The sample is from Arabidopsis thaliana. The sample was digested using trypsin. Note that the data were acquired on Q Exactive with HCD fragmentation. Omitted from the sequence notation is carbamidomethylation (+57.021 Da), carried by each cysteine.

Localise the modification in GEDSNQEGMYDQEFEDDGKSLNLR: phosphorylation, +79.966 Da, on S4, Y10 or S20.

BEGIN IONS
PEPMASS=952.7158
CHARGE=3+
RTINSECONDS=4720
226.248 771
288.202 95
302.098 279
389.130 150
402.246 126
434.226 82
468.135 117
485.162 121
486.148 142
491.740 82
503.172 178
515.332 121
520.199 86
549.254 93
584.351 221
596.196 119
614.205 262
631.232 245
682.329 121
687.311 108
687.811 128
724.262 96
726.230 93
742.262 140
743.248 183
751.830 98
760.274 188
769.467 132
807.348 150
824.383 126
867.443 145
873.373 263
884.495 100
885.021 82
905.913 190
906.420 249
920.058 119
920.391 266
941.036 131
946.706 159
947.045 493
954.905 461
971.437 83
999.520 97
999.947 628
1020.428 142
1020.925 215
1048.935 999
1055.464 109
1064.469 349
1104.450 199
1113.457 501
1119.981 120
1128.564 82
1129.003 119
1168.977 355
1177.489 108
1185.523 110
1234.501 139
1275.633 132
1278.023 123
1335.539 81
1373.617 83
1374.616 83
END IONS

Judged by y5+ at 682.329, y7+ at 867.443 and y14++ at 873.373, the fit is to S20 and not to Y10. Take y15++ at 954.905, y17++ at 1048.935 and y18++ at 1113.457: this evidence fits S20 and not S4. The site is S20, that is, GEDSNQEGMYDQEFEDDGKS(+79.97)LNLR.

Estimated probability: 99%
Interpreted peaks:
| m/z | ion |
|---|---|
| 288.202 | y2+ |
| 402.246 | y3+ |
| 515.332 | y4+ |
| 682.329 | y5+ |
| 867.443 | y7+ |
| 434.226 | y7++ |
| 491.740 | y8++ |
| 549.254 | y9++ |
| 1373.617 | y11+ |
| 687.311 | y11++ |
| 751.830 | y12++ |
| 873.373 | y14++ |
| 954.905 | y15++ |
| 1020.428 | y16++ |
| 1048.935 | y17++ |
| 1113.457 | y18++ |
| 1177.489 | y19++ |
| 1234.501 | y20++ |
| 1278.023 | y21++ |
| 1335.539 | y22++ |
| 302.098 | b3+ |
| 389.130 | b4+ |
| 503.172 | b5+ |
| 631.232 | b6+ |
| 760.274 | b7+ |
| 584.351 | y5-H3PO4+ |
| 769.467 | y7-H3PO4+ |
| 884.495 | y8-H3PO4+ |
| 999.520 | y9-H3PO4+ |
| 1128.564 | y10-H3PO4+ |
| 1275.633 | y11-H3PO4+ |
| 807.348 | y13-NH3++ |
| 824.383 | y14-H3PO4++ |
| 905.913 | y15-H3PO4++ |
| 971.437 | y16-H3PO4++ |
| 999.947 | y17-H3PO4++ |
| 1064.469 | y18-H3PO4++ |
| 1104.450 | y18-H2O++ |
| 1168.977 | y19-NH3++ |
| 1185.523 | y20-H3PO4++ |
| 485.162 | b5-H2O+ |
| 486.148 | b5-NH3+ |
| 614.205 | b6-NH3+ |
| 742.262 | b7-H2O+ |
| 743.248 | b7-NH3+ |
| 920.058 | precursor-H3PO4+++ |
| 946.706 | precursor-H2O+++ |
| 947.045 | precursor-NH3+++ |
| 687.811 | y11++ M+1 |
| 906.420 | y15-H3PO4++ M+1 |
| 920.391 | precursor-H3PO4+++ M+1 |
| 1020.925 | y16++ M+1 |
| 1374.616 | y11+ M+1 |